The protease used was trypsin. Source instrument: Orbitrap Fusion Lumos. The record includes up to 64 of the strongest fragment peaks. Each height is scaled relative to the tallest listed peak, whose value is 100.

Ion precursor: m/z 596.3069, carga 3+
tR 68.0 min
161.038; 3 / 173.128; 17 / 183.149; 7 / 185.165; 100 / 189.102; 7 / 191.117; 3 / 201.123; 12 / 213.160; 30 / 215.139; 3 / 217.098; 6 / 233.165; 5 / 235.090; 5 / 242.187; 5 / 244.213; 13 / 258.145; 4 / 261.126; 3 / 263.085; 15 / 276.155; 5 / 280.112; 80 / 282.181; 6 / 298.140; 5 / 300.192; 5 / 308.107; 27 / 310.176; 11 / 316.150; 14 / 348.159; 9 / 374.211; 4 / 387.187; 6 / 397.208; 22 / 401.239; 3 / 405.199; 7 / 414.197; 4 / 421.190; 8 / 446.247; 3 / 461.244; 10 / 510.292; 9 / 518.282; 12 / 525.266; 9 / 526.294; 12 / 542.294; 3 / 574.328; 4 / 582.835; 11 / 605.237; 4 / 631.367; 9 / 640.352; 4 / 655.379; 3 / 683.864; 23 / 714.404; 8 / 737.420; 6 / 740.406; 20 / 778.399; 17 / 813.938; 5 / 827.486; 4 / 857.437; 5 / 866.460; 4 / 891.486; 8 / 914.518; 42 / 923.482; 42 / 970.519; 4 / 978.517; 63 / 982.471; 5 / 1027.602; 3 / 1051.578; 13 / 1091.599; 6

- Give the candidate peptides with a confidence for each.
  C[Carbamidomethyl]FLSDLKGENIISYK
Confidence: 99%

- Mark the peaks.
  m/z 280.112: a(2)
m/z 298.140: internal-LSD-H2O
m/z 308.107: b(2)
m/z 310.176: y(2)
m/z 316.150: internal-LSD
m/z 397.208: y(3)
m/z 414.197: internal-GENI
m/z 421.190: b(3)
m/z 510.292: y(4)
m/z 526.294: y(9) 2+
m/z 582.835: y(10) 2+
m/z 605.237: b(5)-H2O
m/z 640.352: y(11) 2+
m/z 683.864: y(12) 2+
m/z 737.420: y(6)
m/z 740.406: y(13) 2+
m/z 813.938: y(14) 2+
m/z 866.460: y(7)
m/z 923.482: y(8)
m/z 1051.578: y(9)
Likely interfering peptide: VISIM[Oxidation]ILEEK (2+), giving b(2) 213.160, y(2) 276.155, b(3) 300.192, y(3) 405.199, y(4) 518.282, y(5) 631.367, y(6) 778.399, y(7) 891.486, y(8) 978.517, y(9) 1091.599